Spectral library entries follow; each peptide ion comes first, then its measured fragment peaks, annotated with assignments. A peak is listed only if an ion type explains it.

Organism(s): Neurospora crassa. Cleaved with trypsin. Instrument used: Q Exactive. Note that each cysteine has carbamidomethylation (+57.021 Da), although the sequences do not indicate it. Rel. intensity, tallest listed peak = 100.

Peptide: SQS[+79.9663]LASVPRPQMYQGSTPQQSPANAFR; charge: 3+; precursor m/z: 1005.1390
101.072	20	Imm-Q
120.081	16	Imm-F
136.076	20	Imm-Y
175.119	44	y1
198.088	13	b2-H2O
198.124	12	PQ-CO internal
199.072	21	b2-NH3
216.098	68	b2
226.119	62	PQ internal
285.120	99	b3-H3PO4
292.128	8	YQ internal
322.188	13	y2
352.129	10	S[+79.9663]LA internal
354.178	25	PQQ internal
383.094	12	b3
393.227	10	y3
398.205	50	b4-H3PO4
469.242	22	b5-H3PO4
500.752	11	y9-H2O 2+
507.272	10	y4
549.770	16	y10-NH3 2+
558.284	31	y10 2+
675.359	70	y6
762.391	56	y7
890.450	42	y8
908.499	8	b9-H3PO4
1001.486	8	y9-NH3
1018.511	14	y9
1115.562	100	y10
1131.057	51	y20 2+
1216.608	11	y11
1224.109	26	y22 2+
1259.626	26	y23 2+
1350.684	10	y25-H3PO4 2+
1360.663	14	y13
Certainty: confident

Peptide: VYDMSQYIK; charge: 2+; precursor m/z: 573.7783
101.071	11	Imm-Q
129.102	44	y1-H2O
130.086	14	y1-NH3
136.076	100	Imm-Y
147.113	25	y1
235.144	39	a2
263.139	6	b2
379.161	7	SQY internal
423.264	7	y3
638.353	8	y5
769.393	6	y6
884.417	14	y7
Certainty: confident

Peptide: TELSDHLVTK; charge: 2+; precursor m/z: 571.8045
102.056	8	Imm-E
110.072	41	Imm-H
129.102	34	y1-H2O
130.086	18	y1-NH3
147.113	30	y1
203.102	100	a2
213.087	8	b2-H2O
230.151	8	y2-H2O
231.097	94	b2
248.160	28	y2
340.125	21	SDH internal
347.229	12	y3
366.177	8	DHL internal
453.209	38	LSDH internal
456.760	10	y8 2+
460.312	12	y4
597.371	20	y5
683.300	10	b6
712.403	10	y6
796.383	10	b7
799.429	32	y7
912.511	29	y8
Certainty: confident

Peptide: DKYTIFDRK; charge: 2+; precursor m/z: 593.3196
120.081	28	Imm-F
129.102	100	y1-H2O
130.086	8	y1-NH3
136.076	18	Imm-Y
147.113	10	y1
216.134	23	a2
226.119	30	b2-H2O
244.129	13	b2
303.214	14	y2
389.183	7	b3-H2O
407.193	10	b3
565.311	12	y4
678.391	12	y5
779.440	28	y6
924.494	5	y7-H2O
942.503	28	y7
Certainty: confident